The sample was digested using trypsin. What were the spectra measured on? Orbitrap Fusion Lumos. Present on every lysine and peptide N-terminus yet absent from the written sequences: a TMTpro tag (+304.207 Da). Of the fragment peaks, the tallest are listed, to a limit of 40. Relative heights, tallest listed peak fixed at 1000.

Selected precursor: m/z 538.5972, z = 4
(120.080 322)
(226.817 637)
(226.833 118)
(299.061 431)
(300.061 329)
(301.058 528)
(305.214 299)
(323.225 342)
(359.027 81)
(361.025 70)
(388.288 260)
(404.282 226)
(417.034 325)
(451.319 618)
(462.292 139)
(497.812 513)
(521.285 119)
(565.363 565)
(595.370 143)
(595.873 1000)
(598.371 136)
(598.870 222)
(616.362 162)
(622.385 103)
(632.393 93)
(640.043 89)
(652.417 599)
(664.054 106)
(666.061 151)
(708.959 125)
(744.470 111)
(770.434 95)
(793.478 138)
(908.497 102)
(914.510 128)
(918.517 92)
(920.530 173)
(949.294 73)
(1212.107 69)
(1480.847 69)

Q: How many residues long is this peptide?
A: It has 12 residues.

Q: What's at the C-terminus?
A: That is lysine (K).

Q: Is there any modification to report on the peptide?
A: Nope.

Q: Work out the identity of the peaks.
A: whole tag = 305.214, y1 = 451.319, b3++ = 462.292, b4++ = 497.812, y2 = 565.363, b6++ = 595.873, b7++ = 652.417, b8++ = 708.959, b9++ = 744.470

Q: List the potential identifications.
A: EGKAPVILAVNK, confident, 99%

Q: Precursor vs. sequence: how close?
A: Expected m/z 538.5975; deviation -0.5 ppm.

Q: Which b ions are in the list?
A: b3, b4, b6, b7, b8 and b9.